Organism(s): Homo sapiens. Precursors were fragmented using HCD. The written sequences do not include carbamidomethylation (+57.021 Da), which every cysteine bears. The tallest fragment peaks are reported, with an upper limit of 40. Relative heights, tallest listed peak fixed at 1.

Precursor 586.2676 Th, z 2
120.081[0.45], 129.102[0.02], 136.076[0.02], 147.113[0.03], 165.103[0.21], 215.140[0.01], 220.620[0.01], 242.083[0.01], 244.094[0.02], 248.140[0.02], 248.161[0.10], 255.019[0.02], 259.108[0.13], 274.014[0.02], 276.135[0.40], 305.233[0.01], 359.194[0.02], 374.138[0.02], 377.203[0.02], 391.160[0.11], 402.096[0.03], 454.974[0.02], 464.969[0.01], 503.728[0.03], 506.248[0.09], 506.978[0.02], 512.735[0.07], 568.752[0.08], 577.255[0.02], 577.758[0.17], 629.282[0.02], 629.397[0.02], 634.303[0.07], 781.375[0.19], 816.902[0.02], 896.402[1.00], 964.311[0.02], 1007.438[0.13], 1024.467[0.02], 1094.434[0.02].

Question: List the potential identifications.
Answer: FQDFQEETK
Match probability: 99%

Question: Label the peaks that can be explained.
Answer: y_7 896.402, imm. F 120.081, b_2 276.135, y_6 781.375, precursor-NH3++ 577.758, y_8-NH3 1007.438, b_2-NH3 259.108, b_3 391.160, y_2 248.161, y_4 506.248, y_5 634.303, y_8++ 512.735, y_8-H2O++ 503.728, y_1 147.113, y_3 377.203, b_3-NH3 374.138, y_8 1024.467, a_2 248.140, y_1-H2O 129.102, internal QD 244.094, y_3-H2O 359.194

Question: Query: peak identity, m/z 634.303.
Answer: m/z 634.303 is y_5: the last 5 residues (QEETK), charge 1+.

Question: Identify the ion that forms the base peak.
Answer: Ion y_7 is the peak at m/z 896.402: the last 7 residues (DFQEETK), charge 1+.